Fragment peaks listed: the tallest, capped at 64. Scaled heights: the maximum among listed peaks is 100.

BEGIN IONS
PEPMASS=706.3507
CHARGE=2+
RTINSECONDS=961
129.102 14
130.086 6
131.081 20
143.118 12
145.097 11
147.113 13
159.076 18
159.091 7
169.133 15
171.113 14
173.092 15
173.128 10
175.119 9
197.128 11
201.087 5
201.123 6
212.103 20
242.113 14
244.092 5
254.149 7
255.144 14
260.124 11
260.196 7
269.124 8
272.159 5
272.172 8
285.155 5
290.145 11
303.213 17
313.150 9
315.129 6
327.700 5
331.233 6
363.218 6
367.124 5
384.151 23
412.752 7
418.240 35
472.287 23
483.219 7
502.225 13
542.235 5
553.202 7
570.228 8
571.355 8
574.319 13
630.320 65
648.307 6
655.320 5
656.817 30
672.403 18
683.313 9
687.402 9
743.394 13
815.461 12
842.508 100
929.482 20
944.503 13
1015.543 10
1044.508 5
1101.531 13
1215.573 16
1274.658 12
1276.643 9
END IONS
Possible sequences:
* VPNGDWIPDDRK, probability 99%
PTMs: none
Chemical formula: C62H94N18O20
Calculated monoisotopic mass: 1410.6892 Da
Bond coverage: 9 of 11
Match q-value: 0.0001
Order not fixed by the main ion series: W6-I7, P8-D9
Assignments: y1-H2O = 129.102, y1-NH3 = 130.086, y1 = 147.113, imm W = 159.091, a2 = 169.133, b2 = 197.128, internal PNG = 269.124, y2 = 303.213, internal PNGD = 384.151, y3 = 418.240, b5 = 483.219, internal PNGDW = 570.228, y5 = 630.320, y11-NH3++ = 648.307, y11++ = 656.817, internal PNGDWI = 683.313, y7 = 929.482, y8 = 1044.508, y9 = 1101.531, y10 = 1215.573

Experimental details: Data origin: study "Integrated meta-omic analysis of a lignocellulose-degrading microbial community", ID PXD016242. Sample conditions: organism: SEM1b microbial consortium (Ruminiclostridium thermocellum, Coprothermobacter proteolyticus, Methanothermobacter thermautotrophicus and others); material: cells from culture; medium: spruce cellulose medium; time: 13 h. Proteins were cut into peptides with trypsin. Recorded with HCD fragmentation (instrument: Q Exactive).